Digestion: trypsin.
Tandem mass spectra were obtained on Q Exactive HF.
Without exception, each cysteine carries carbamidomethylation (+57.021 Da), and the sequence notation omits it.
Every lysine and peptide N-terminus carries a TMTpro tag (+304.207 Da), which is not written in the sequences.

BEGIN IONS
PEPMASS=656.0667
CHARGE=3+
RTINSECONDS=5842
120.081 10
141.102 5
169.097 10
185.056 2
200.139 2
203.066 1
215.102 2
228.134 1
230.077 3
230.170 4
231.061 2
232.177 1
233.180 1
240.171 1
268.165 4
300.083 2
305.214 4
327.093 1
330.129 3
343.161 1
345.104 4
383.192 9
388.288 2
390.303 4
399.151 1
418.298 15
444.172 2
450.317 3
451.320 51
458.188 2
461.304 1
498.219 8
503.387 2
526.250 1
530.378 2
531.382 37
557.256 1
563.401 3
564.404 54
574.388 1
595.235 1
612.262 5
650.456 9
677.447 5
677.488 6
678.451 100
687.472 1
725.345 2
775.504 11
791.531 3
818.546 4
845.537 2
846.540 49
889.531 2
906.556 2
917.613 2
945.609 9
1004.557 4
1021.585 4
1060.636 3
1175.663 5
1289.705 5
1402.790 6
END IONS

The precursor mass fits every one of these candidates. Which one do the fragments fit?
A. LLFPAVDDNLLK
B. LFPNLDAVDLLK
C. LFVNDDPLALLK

A fits best.

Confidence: 0.99
Peak identities: imm. F = 120.081; int(PA-28) = 141.102; int(PA) = 169.097; int(NL-28) = 200.139; int(DD-28) = 203.066; int(VD) = 215.102; int(NL) = 228.134; int(DN) = 230.077; int(DD) = 231.061; int(PAV) = 268.165; cleaved tag = 305.214; int(VDD) = 330.129; int(DNL) = 343.161; int(DDN) = 345.104; int(PAVD) = 383.192; a(1) = 390.303; b(1) = 418.298; int(VDDN) = 444.172; y(1) = 451.320; int(DDNL) = 458.188; int(PAVDD) = 498.219; a(2) = 503.387; b(2) = 531.382; y(2) = 564.404; int(PAVDDN) = 612.262; a(3) = 650.456; y(3) = 677.488; b(3) = 678.451; b(4) = 775.504; y(4) = 791.531; a(5) = 818.546; b(5) = 846.540; y(5)-17 = 889.531; y(5) = 906.556; a(6) = 917.613; b(6) = 945.609; y(6)-17 = 1004.557; y(6) = 1021.585; b(7) = 1060.636; b(8) = 1175.663; b(9) = 1289.705; b(10) = 1402.790